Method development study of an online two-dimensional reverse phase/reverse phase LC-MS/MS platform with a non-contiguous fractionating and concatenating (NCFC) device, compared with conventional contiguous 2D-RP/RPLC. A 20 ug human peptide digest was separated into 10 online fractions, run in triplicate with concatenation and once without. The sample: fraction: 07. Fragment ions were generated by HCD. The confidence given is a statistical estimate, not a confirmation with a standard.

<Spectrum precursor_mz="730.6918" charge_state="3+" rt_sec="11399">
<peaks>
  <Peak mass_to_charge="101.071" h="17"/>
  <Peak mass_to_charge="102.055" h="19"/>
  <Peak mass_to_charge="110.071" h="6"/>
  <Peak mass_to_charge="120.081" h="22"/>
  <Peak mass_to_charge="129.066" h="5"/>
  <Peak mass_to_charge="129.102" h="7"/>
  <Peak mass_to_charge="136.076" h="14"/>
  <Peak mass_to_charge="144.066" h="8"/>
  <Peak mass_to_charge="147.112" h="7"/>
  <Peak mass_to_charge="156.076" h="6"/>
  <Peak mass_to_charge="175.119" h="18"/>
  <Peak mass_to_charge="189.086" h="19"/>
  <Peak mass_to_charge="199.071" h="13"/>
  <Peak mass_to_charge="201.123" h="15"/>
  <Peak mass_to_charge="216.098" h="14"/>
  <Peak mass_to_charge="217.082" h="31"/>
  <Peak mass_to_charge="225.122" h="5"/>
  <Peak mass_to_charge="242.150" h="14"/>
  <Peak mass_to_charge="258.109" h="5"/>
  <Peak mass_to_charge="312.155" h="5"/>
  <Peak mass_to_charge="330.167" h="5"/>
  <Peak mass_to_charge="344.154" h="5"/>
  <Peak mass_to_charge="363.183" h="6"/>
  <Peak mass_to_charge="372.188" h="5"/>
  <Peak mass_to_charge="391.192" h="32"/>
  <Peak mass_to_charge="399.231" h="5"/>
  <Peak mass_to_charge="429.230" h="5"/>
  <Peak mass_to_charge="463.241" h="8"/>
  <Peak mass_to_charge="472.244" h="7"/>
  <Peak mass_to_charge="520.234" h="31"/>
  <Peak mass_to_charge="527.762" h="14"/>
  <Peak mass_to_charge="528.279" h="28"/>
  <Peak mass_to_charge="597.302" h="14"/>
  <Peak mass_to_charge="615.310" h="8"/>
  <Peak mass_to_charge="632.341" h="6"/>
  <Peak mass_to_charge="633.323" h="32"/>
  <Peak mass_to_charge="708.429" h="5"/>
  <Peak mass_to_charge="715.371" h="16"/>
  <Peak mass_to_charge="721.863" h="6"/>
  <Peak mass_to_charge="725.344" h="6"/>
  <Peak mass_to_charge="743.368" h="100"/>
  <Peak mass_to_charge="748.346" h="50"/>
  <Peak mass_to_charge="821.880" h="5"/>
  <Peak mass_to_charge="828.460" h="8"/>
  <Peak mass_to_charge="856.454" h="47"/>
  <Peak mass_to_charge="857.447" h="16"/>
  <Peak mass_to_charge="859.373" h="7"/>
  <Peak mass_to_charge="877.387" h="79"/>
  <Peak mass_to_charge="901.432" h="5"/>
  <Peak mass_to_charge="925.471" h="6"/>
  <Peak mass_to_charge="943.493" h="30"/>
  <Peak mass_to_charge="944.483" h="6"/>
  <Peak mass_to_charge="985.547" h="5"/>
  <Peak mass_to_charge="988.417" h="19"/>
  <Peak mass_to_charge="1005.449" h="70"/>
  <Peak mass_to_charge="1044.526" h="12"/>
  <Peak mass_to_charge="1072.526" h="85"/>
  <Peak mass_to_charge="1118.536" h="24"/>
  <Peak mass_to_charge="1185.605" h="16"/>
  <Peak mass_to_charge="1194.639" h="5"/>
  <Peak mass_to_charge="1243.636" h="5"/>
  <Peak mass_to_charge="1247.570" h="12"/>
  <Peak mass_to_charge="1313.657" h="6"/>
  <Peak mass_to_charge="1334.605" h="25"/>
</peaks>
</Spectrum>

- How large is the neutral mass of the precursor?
  Subtract 1.00728 from the m/z and multiply the result by 3: 2189.054 Da.

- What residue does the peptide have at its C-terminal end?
  Arginine, i.e. R.

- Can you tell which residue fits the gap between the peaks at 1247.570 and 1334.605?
  The step is 87.035; serine (S) has residue mass 87.032 and matches it.

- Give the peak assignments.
  y1 at 175.119 | y3 at 391.192 | y4 at 520.234 | y5 at 633.323 | y6 at 748.346 | y7 at 877.387 | y8 at 1005.449 | y9 at 1118.536 | y10 at 1247.570 | y11 at 1334.605 | b3 at 399.231 | b4 at 528.279 | b5 at 615.310 | b6 at 743.368 | b6 2+ at 372.188 | b7 at 856.454 | b8 at 943.493 | b8 2+ at 472.244 | b9 at 1072.526 | b10 at 1185.605 | b11 at 1313.657 | b12 2+ at 721.863 | y7-H2O at 859.373 | y8-NH3 at 988.417 | b5-H2O at 597.302 | b6-H2O at 725.344 | b6-H2O 2+ at 363.183 | b8-H2O at 925.471 | b8-H2O 2+ at 463.241 | b9-H2O 2+ at 527.762 | a6 at 715.371 | a7 at 828.460 | a9 at 1044.526 | ES-CO internal at 189.086 | ES-H2O internal at 199.071 | IS internal at 201.123 | SQ internal at 216.098 | ES internal at 217.082 | QI internal at 242.150 | QE internal at 258.109 | LES-H2O internal at 312.155 | LES internal at 330.167 | Imm-Q at 101.071 | Imm-E at 102.055

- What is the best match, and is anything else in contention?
  RELESQISELQEDLESER (0.99)

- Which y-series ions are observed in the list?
  y1, y3, y4, y5, y6, y7, y8, y9, y10 and y11.

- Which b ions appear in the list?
  b3, b4, b5, b6, b7, b8, b9, b10, b11 and b12.

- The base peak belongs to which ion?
  You are looking at b6 at m/z 743.368, which corresponds to the first 6 residues (RELESQ), charge 1+.